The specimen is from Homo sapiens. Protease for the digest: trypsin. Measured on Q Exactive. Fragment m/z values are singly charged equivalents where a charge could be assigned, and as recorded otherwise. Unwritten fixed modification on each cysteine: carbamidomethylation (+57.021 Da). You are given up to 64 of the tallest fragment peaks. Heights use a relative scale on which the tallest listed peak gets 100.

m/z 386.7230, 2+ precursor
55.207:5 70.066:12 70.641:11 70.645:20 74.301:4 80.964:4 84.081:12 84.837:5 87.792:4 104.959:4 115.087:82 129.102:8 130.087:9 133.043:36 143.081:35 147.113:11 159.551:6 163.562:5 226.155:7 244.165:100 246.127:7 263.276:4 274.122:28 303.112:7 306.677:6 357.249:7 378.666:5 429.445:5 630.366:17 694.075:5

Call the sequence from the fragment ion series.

The precursor ion (m/z 386.7230, charge 2+) has a neutral mass of 771.431 Da.

y ions read from the C-terminal end; the starting point is water plus a proton (19.018):
y1 147.113: +128.095 = K
y2 244.165: +97.052 = P
y3 357.249: +113.084 = L/I
y5 630.366: +273.117 = possibly C(+57.02) + L/I, or S + W
MH+ - last y ion: 142.07 = a gap consistent with A + A

In the b series, reading runs from the N-terminus and begins at a proton (1.007):
b2 143.081: +142.074 = a gap consistent with A + A
b3 303.112: +160.031 = C(+57.02)

Given the precursor mass, the b ion at 303.112 and the y ion at 357.249 break bonds that are 113.08 apart: L/I

From these steps alone: (142.074 Da)CLLPK. L is written for L/I.

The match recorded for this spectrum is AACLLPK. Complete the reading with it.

- AA: calculated 142.074, observed 142.074
The whole peptide comes to 771.431 Da, against 771.431 measured.

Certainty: firm
Peak labels:
| m/z | ion |
|---|---|
| 70.066 | imm(P) |
| 84.081 | imm(K-NH3) |
| 115.087 | a2 |
| 129.102 | y1-H2O |
| 130.087 | y1-NH3 |
| 133.043 | imm(C(cam)) |
| 143.081 | b2 |
| 147.113 | y1 |
| 226.155 | y2-H2O |
| 244.165 | y2 |
| 246.127 | int(CL-CO) |
| 274.122 | int(CL) |
| 303.112 | b3 |
| 357.249 | y3 |
| 630.366 | y5 |